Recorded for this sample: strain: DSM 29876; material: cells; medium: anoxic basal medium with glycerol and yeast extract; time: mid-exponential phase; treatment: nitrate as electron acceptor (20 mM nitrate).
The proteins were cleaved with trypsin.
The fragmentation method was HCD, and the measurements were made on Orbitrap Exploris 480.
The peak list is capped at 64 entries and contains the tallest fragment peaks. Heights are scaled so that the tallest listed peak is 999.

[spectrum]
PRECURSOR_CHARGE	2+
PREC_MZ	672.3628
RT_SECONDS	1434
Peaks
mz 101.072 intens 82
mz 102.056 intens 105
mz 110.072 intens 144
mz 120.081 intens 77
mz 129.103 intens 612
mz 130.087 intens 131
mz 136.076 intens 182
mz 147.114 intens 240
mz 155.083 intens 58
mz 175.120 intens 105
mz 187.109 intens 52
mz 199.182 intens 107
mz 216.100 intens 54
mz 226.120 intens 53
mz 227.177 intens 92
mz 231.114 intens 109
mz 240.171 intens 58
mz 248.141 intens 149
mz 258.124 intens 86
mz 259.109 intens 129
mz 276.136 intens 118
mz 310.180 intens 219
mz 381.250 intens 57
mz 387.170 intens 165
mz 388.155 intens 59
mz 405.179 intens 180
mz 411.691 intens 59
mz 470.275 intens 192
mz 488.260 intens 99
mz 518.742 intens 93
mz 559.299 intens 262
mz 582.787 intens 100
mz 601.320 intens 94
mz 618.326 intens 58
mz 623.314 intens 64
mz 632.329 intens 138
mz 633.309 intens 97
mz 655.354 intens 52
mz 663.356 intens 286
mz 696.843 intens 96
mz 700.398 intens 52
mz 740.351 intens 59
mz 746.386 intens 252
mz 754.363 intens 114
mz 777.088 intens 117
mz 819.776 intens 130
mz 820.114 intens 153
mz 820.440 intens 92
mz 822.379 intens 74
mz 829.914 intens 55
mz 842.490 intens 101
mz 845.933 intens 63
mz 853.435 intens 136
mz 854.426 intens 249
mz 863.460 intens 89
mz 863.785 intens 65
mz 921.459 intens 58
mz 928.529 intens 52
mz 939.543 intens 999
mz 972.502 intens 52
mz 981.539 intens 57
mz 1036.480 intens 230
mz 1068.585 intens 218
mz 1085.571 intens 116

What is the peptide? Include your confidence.
#1 QFEPGILAQANR | firm, 99%

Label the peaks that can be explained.
101.072: a1; 102.056: E immonium; 120.081: F immonium; 175.120: y1; 248.141: a2; 258.124: b2-18; 259.109: b2-17; 276.136: b2; 381.250: int(PGIL); 387.170: b3-18; 388.155: b3-17; 405.179: b3; 470.275: y9^2; 488.260: y4; 559.299: y5; 655.354: y6-17; 663.356: precursor-18^2; 842.490: y8; 939.543: y9; 1068.585: y10

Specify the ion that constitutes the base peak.
m/z 939.543 is due to y9, that is, the last 9 residues (PGILAQANR), charge 1+.

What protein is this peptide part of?
Mg-protoporphyrin IX chelatase (DEACI_4049, A0A8S0XD79), residues 127 to 138.

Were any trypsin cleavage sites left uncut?
There are none.